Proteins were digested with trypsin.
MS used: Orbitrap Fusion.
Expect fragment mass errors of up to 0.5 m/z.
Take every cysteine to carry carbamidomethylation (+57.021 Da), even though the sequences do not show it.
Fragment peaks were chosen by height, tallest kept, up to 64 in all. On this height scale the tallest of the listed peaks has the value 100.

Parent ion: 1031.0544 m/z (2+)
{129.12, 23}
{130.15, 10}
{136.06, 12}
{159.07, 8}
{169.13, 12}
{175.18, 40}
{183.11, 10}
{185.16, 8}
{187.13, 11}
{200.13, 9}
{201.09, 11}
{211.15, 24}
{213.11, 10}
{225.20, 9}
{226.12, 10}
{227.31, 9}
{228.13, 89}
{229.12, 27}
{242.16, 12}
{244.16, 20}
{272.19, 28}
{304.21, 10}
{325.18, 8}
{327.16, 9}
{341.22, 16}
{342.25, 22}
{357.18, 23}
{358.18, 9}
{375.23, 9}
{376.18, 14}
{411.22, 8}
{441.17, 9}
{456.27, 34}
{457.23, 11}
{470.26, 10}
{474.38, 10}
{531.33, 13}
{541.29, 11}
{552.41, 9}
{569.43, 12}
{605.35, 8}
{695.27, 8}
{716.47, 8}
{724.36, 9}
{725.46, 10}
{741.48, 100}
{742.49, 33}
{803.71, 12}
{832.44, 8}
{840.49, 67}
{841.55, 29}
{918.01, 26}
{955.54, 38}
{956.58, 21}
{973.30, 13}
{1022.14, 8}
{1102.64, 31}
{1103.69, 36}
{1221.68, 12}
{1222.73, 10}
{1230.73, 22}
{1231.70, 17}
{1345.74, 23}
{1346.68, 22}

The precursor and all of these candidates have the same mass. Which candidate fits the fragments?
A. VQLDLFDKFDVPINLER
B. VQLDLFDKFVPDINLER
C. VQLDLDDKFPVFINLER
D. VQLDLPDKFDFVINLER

Answer: A
Tally of matched b and y ions: 16 for A, 13 for B, 8 for C and 8 for D.

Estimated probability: 99%
Annotation:
y1: 175.18
y2: 304.21
y4: 531.33
y6: 741.48
y7: 840.49
y8: 955.54
y9: 1102.64
y10: 1230.73
y11: 1345.74
y13^2+: 803.71
b2: 228.13
b3: 341.22
b4: 456.27
b5: 569.43
b6: 716.47
b10: 1221.68
b2-NH3: 211.15
b5-NH3: 552.41
a2: 200.13
a5: 541.29
precursor-H2O^2+: 1022.14
b4 M+1: 457.23
y6 M+1: 742.49
y7 M+1: 841.55
y8 M+1: 956.58
b10 M+1: 1222.73
y10 M+1: 1231.70
y11 M+1: 1346.68